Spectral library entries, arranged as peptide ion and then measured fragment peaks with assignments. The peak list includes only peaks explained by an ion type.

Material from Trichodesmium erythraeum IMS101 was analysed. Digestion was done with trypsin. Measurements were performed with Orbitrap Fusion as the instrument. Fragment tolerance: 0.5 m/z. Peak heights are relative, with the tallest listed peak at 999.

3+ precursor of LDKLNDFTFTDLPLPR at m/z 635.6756
175.14 123 y1
201.13 202 a2
229.11 111 b2
255.12 203 y2-NH3
272.20 268 y2
340.17 112 b3-NH3
385.20 92 y3
452.22 125 b4-H2O
474.21 133 b8 2+
482.29 999 y4
483.31 304 y4 M+1
595.35 507 y5
699.34 134 b6
710.39 262 y6
811.46 231 y7
1059.56 92 y9
Probability correct: 0.99

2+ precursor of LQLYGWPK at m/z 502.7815
136.16 96 Y immonium
147.16 110 y1
159.07 250 W immonium
214.23 91 a2
225.15 229 b2-NH3
226.18 585 y2-H2O
242.18 452 b2
244.14 999 y2
327.22 118 a3
430.25 110 y3
487.24 218 y4
650.30 270 y5
651.33 127 y5 M+1
763.39 389 y6
764.37 251 y6 M+1
874.43 121 y7-NH3
875.47 78 y7-NH3 M+1
Probability correct: 0.99

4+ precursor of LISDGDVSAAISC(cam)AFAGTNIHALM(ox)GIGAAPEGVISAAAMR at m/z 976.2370
175.23 40 y1
199.29 172 a2
227.25 141 b2
448.31 41 y4
519.39 126 y5
520.36 46 y5 M+1
551.36 160 y11 2+
601.35 47 b6
606.39 204 y6
607.38 71 y6 M+1
700.43 59 b7
719.47 264 y7
720.42 120 y7 M+1
818.47 75 y8
875.52 259 y9
876.50 144 y9 M+1
911.49 71 b10-H2O
912.47 45 b10-H2O M+1
929.50 113 b10
930.47 72 b10 M+1
1004.53 114 y10
1005.54 65 y10 M+1
1024.49 44 b11-H2O
1042.58 50 b11
1084.57 51 y11-NH3
1101.59 999 y11
1102.56 713 y11 M+1
1172.54 81 y12
1173.57 70 y12 M+1
1243.59 48 y13
1300.64 102 y14
1301.67 103 b26 2+
Probability correct: 0.99

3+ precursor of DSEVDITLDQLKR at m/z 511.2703
175.07 497 y1
185.06 216 b2-H2O
203.11 153 b2
303.21 138 y2
314.09 327 b3-H2O
330.18 196 b6 2+ or y5 2+
332.13 139 b3
386.75 155 y6 2+
416.28 74 y3
437.25 454 y7 2+ or b8 2+
493.80 151 y8 2+
527.29 102 y4-NH3
542.27 79 y9-H2O 2+
544.35 387 y4
545.31 123 y4 M+1
551.30 177 y9 2+
600.81 76 y10 2+
659.37 611 y5
660.35 243 y5 M+1
772.45 551 y6
773.42 312 y6 M+1
873.52 999 y7
874.47 339 y7 M+1
986.61 147 y8
1101.56 176 y9
1102.68 105 y9 M+1
Probability correct: 0.99